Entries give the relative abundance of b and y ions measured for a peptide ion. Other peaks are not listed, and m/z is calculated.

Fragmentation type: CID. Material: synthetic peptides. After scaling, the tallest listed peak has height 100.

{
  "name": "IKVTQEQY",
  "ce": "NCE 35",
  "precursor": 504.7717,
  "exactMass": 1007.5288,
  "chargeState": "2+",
  "data": [[827.4622,100,"b7"],[767.3570,96,"y6"],[570.3610,65,"b5"],[242.1863,57,"b2"],[182.0812,48,"y1"],[414.2347,41,"b7^2"],[439.1823,35,"y3"],[699.4036,34,"b6"],[442.3024,29,"b4"],[567.2409,21,"y4"],[310.1397,16,"y2"],[668.2886,15,"y5"],[341.2547,13,"b3"],[895.4520,6,"y7"],[350.2054,3,"b6^2"]]
}

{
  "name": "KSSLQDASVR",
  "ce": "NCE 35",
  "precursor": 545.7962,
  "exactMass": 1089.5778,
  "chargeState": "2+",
  "data": [[962.4902,100,"y9"],[432.2565,73,"y4"],[875.4581,45,"y8"],[659.3359,44,"b6"],[675.3420,30,"y6"],[788.4261,15,"y7"],[916.4734,9,"b9"],[175.1190,8,"y1"],[361.2194,8,"y3"],[416.2504,6,"b4"],[216.1343,5,"b2"],[730.3730,4,"b7"],[274.1874,3,"y2"],[817.4050,3,"b8"],[303.1663,2,"b3"],[394.7167,2,"y7^2"],[458.7404,2,"b9^2"],[481.7487,2,"y9^2"]]
}

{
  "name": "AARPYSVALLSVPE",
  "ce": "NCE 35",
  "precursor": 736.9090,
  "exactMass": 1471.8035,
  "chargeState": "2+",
  "data": [[1228.7048,100,"b12"],[245.1132,36,"y2"],[663.3824,24,"b13^2"],[1042.6044,12,"b10"],[614.8561,11,"b12^2"],[521.8058,9,"b10^2"],[565.3218,7,"b11^2"],[929.5203,7,"b9"],[465.2638,5,"b9^2"],[1129.6365,5,"b11"],[728.4189,4,"y7"],[431.2137,3,"y4"],[544.2977,3,"y5"],[745.3992,3,"b7"],[816.4363,3,"b8"],[344.1816,2,"y3"],[657.3818,1,"y6"]]
}

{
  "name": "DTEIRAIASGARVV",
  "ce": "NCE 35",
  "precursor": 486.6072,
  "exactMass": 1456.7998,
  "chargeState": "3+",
  "data": [[435.7376,100,"b8^2"],[386.7374,85,"y8^2"],[400.2191,83,"b7^2"],[588.3464,81,"y6"],[659.3835,76,"y7"],[501.3144,73,"y5"],[459.2086,55,"b4"],[621.3699,53,"y12^2"],[294.6768,43,"y6^2"],[444.2929,37,"y4"],[799.4308,29,"b7"],[670.8677,28,"b13^2"],[686.3468,25,"b6"],[330.1954,23,"y7^2"],[422.2560,23,"y9^2"],[556.8486,20,"y11^2"],[500.3065,18,"y10^2"],[217.0819,17,"b2"],[507.7644,17,"b10^2"],[870.4680,15,"b8"],[479.2536,11,"b9^2"],[671.8937,10,"y13^2"],[343.6770,9,"b6^2"],[373.2558,8,"y3"],[543.2829,8,"b11^2"],[346.1245,7,"b3"],[615.3097,5,"b5"],[187.1315,2,"y3^2"],[251.1608,2,"y5^2"],[843.5047,2,"y9"],[308.1585,1,"b5^2"],[772.4676,1,"y8"]]
}

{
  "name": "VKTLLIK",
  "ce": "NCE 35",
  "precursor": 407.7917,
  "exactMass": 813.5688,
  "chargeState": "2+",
  "data": [[587.4127,100,"y5"],[228.1707,19,"b2"],[358.2574,15,"y6^2"],[668.4705,12,"b6"],[486.3650,7,"y4"],[147.1128,5,"y1"],[715.5076,5,"y6"],[260.1969,4,"y2"],[373.2809,4,"y3"],[555.3865,4,"b5"],[329.2183,3,"b3"],[442.3024,3,"b4"]]
}

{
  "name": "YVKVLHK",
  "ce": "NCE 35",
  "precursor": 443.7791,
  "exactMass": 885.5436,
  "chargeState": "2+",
  "data": [[624.4191,100,"y5"],[740.4454,87,"b6"],[496.3242,34,"y4"],[263.1390,24,"b2"],[370.7263,15,"b6^2"],[397.2558,15,"y3"],[147.1128,14,"y1"],[312.7132,14,"y5^2"],[490.3024,14,"b4"],[603.3865,13,"b5"],[362.2474,11,"y6^2"],[284.1717,8,"y2"],[723.4875,8,"y6"],[391.2340,7,"b3"],[245.6548,1,"b4^2"]]
}

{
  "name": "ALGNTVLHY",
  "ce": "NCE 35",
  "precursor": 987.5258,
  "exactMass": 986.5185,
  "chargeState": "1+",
  "data": [[806.4519,100,"b8"],[432.2242,20,"y3"],[803.4046,20,"y7"],[319.1401,14,"y2"],[531.2925,6,"y4"],[556.3090,5,"b6"],[632.3402,5,"y5"],[669.3930,5,"b7"],[746.3832,4,"y6"],[916.4887,2,"y8"],[457.2405,1,"b5"]]
}

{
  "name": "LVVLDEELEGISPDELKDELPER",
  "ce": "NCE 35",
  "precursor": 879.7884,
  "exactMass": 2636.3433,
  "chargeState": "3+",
  "data": [[714.3542,100,"y12^2"],[1213.1027,73,"y21^2"],[799.4070,63,"y14^2"],[1107.0264,54,"y19^2"],[1163.5685,48,"y20^2"],[863.9283,29,"y15^2"],[1210.6565,23,"b11"],[758.3679,18,"y6"],[770.8963,18,"y13^2"],[920.4703,18,"y16^2"],[1049.5129,18,"y18^2"],[670.8383,17,"y11^2"],[1040.5510,16,"b9"],[1097.5725,14,"b10"],[984.9916,12,"y17^2"],[1128.5895,10,"y9"],[798.4244,7,"b7"],[1119.0754,7,"b20^2"],[643.3409,6,"y5"],[998.0121,6,"b18^2"],[312.2282,5,"b3"],[622.3119,5,"y10^2"],[911.5084,5,"b8"],[1297.6886,5,"b12"],[514.2984,4,"y4"],[540.3392,4,"b5"],[564.7984,4,"y9^2"],[999.5469,4,"y8"],[1062.5333,4,"b19^2"],[1262.6368,4,"y22^2"],[401.2143,3,"y3"],[500.2771,3,"y8^2"],[669.3818,3,"b6"],[1167.6018,3,"b21^2"],[1340.6692,3,"y11"],[425.3122,2,"b4"],[443.7351,2,"y7^2"],[940.4986,2,"b17^2"],[1232.1230,2,"b22^2"],[379.6876,1,"y6^2"],[886.4629,1,"y7"],[1427.7013,1,"y12"]]
}

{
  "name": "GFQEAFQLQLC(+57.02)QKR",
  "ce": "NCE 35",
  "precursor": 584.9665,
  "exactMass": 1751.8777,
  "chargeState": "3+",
  "data": [[774.9012,100,"y12^2"],[710.8719,67,"y11^2"],[646.3506,22,"y10^2"],[610.8320,14,"y9^2"],[205.0972,7,"b2"],[333.1557,4,"b3"],[462.1983,4,"b4"],[533.2354,4,"b5"],[473.2686,3,"y7^2"],[537.2979,3,"y8^2"],[416.7265,2,"y6^2"]]
}

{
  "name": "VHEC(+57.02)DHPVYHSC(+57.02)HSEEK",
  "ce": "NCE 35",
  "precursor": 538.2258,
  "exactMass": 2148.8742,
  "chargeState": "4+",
  "data": [[625.5826,100,"b15^3"],[638.2748,89,"y10^2"],[458.2032,80,"y11^3"],[686.8011,69,"y11^2"],[668.5968,43,"b16^3"],[237.1346,38,"b2"],[684.2759,34,"y16^3"],[276.1554,33,"y2"],[503.8895,26,"y12^3"],[778.2937,23,"b6"],[389.6505,20,"b6^2"],[438.6794,20,"y7^2"],[641.2348,20,"b5"],[526.2078,18,"b4"],[629.2889,18,"y5"],[588.7405,16,"y9^2"],[595.5754,11,"y14^3"],[492.2300,10,"y4"],[507.2089,10,"y8^2"],[637.7722,10,"b10^2"],[582.5684,8,"b14^3"],[755.3306,8,"y12^2"],[876.3516,8,"y7"],[366.1772,7,"b3"],[425.8523,7,"y10^3"],[454.5279,7,"b11^3"],[487.7111,7,"b8^2"],[553.5577,7,"b13^3"],[761.3035,7,"b12^2"],[507.8715,5,"b12^3"],[681.2882,5,"b11^2"],[789.3196,5,"y6"],[875.3464,5,"b7"],[315.1481,3,"y5^2"],[542.2318,3,"y13^3"],[569.2427,3,"b9^2"],[812.8441,3,"y13^2"],[829.8330,3,"b13^2"],[395.1634,2,"y6^2"]]
}